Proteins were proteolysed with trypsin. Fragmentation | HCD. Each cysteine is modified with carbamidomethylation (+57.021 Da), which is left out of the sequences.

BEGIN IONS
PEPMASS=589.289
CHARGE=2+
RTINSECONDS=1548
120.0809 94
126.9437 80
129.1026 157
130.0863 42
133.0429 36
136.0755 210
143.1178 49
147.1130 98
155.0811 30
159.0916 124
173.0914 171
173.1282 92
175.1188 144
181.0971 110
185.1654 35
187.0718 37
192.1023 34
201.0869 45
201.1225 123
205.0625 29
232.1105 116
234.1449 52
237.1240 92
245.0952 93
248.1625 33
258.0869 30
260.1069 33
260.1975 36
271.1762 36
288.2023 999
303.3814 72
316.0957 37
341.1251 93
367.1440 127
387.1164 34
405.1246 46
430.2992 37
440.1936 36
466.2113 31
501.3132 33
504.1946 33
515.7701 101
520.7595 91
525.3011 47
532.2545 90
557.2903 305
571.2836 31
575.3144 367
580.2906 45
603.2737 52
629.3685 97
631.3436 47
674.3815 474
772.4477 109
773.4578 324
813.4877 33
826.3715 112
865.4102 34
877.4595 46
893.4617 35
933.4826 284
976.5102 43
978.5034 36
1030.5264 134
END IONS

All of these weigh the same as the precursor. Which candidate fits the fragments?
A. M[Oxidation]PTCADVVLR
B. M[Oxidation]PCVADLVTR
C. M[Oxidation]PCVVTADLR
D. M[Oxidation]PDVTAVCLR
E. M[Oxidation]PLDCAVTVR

Best fit: C
Matches (b and y ions) = 6 for A, 9 for B, 11 for C, 6 for D and 5 for E.

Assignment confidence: confident, 99%
Peak annotations:
175.1188 y1 +R
288.2023 y2 +L
575.3144 y5 +TAD
674.3815 y6 +V
773.4578 y7 +V
933.4826 y8 +C
1030.5264 y9 +P
515.7701 y9^2
245.0952 b2 +M[Oxidation]P
405.1246 b3 +C
504.1946 b4 +V
271.1762 y2-NH3
181.0971 b2-CH4SO
341.1251 b3-CH4SO
387.1164 b3-H2O
440.1936 b4-CH4SO
826.3715 b8-CH4SO
557.2903 precursor-CH4SO^2
155.0811 int. TA-H2O
173.0914 int. TA
173.1282 int. VT-CO
187.0718 int. AD
201.1225 int. VT
232.1105 int. CV-CO
260.1069 int. CV
133.0429 imm C(cam)